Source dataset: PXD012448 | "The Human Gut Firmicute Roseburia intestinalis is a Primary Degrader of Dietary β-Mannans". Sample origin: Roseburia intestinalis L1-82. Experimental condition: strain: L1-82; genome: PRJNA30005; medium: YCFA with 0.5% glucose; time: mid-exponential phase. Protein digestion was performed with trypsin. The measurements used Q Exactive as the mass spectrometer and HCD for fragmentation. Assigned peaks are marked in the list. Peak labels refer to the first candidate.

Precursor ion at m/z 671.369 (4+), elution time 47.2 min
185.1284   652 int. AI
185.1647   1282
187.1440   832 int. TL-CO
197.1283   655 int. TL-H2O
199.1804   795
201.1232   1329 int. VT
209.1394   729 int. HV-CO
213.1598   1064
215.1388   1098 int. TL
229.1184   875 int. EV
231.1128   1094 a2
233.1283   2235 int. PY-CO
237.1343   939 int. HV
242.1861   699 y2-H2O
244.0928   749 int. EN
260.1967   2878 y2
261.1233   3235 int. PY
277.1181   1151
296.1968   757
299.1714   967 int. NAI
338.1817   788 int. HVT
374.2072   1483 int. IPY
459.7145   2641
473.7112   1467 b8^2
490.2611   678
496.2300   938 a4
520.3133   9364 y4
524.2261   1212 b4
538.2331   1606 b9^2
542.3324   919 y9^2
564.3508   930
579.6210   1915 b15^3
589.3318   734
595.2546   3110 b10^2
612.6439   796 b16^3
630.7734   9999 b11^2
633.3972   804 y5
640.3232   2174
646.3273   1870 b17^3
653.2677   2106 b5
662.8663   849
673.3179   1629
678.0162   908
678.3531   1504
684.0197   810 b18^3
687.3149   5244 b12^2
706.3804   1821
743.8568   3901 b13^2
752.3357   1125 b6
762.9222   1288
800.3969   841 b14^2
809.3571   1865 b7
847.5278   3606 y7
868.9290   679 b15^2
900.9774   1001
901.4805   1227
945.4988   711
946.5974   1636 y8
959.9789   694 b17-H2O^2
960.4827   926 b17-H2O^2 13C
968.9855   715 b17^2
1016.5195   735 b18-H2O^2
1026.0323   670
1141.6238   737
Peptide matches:
1) (-17.03)-QFQHEVGHENAILIHVTLIPYIK (confidence 99%)
Modifications: cyclisation to pyroglutamate on the N-terminus
Elemental formula: C126H192N32O33
Explained intensity: 77%
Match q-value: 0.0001
Measured neutral mass: 2681.447 Da
Order taken from the database: Q1-H4, P20-Y21, I22-K23